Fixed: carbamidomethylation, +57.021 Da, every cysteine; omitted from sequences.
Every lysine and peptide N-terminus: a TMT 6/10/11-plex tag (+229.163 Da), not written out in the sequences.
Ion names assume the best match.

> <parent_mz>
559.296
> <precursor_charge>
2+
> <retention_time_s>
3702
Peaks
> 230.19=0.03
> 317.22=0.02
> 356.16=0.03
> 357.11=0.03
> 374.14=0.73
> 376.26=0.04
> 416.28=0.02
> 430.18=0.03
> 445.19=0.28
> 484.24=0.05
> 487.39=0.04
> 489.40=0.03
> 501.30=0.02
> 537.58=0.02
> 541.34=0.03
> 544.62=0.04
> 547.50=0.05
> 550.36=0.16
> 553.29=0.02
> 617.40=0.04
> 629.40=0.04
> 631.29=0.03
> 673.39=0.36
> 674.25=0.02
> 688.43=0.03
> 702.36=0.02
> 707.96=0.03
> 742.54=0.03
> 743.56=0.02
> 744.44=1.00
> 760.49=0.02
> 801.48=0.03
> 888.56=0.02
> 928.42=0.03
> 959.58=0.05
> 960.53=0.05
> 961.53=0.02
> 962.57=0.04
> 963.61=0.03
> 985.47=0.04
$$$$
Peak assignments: y4 at 374.14, y5 +A at 445.19, y6 +W at 631.29, y8 +VA at 801.48, b1 +S at 317.22, b2 +V at 416.28, b3 +A at 487.39, b4 +W at 673.39, b5 +A at 744.44, b7 +PS at 928.42, b8 +G at 985.47, y4-H2O at 356.16, precursor-H2O^2 at 550.36, b4+i at 674.25
Sequences that fit: {"SVAWAPSGN": "99%"}
Modifications: only the fixed ones
Formula: C47[13C]4H77N12[15N]O15
Calculated mass: 1116.5767 Da
Matched intensity: 77%
Bonds covered: 7 of 8
Protein match: Probable cytosolic iron-sulfur protein assembly protein CIAO1 (CIAO1, O76071)
Protein positions: 110-118
Species: Homo sapiens
Measured neutral mass: 1116.577 Da
Termini: one end was not made by the enzyme
Order taken from the database: P6-S7

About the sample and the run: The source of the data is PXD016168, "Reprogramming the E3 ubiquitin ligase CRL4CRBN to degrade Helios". Species: Homo sapiens. Recorded for this sample: run type: fraction series; strain: Jurkat; material: cells; health: T-cell acute lymphoblastic leukemia cell line; time: 4 hours; tmt channels: vehicle (DMSO) x3, ALV1 1 µM, ALV2 1 µM; fraction: 1. Digestion of the proteins employed trypsin. Instrument: Orbitrap Fusion Lumos, CID. Fragment m/z values are accurate only to about 0.5.